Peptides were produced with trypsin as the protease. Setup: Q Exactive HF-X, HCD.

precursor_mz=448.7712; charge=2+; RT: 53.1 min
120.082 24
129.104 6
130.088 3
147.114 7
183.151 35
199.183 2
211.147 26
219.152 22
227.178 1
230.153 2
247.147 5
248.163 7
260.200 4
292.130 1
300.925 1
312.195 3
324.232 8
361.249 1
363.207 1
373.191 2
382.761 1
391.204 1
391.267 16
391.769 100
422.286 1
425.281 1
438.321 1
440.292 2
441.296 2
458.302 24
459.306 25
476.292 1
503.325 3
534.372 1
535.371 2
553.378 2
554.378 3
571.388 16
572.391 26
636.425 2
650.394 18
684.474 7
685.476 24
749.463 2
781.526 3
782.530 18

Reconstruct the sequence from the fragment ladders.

With m/z 448.7712 and charge 2+, the precursor has a neutral mass of 895.528 Da.

For the y series, read from the C-terminus and start from water plus a proton (19.018):
y1 147.114: +128.096 = K
y2 260.200: +113.086 = L/I
y 503.325: +243.125 = a gap that may be D + K, or R + S (this step gives no order)
y 650.394: +147.069 = F
y 749.463: +99.069 = V
Remainder from the last y ion to MH+: 147.07 = F

These steps get as far as FVF[243.125]LK, leaving the gaps open. Any L could be I.

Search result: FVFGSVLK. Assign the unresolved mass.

GSV weighs 243.122, for the gap of 243.125.
Peptide mass: 895.517 Da (calculated).

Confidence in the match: 0.99
Interpreted peaks: 147.114 [y(1)], 260.200 [y(2)], 503.325 [y(5)], 650.394 [y(6)], 749.463 [y(7)], 247.147 [b(2)], 129.104 [y(1)-H2O], 130.088 [y(1)-NH3], 219.152 [a(2)], 120.082 [immonium F]
Likely interfering peptide: LPILPLTK (2+), giving 211.147 [b(2)], 248.163 [y(2)], 324.232 [b(3)], 361.249 [y(3)], 458.302 [y(4)], 534.372 [b(5)], 571.388 [y(5)], 684.474 [y(6)], 781.526 [y(7)]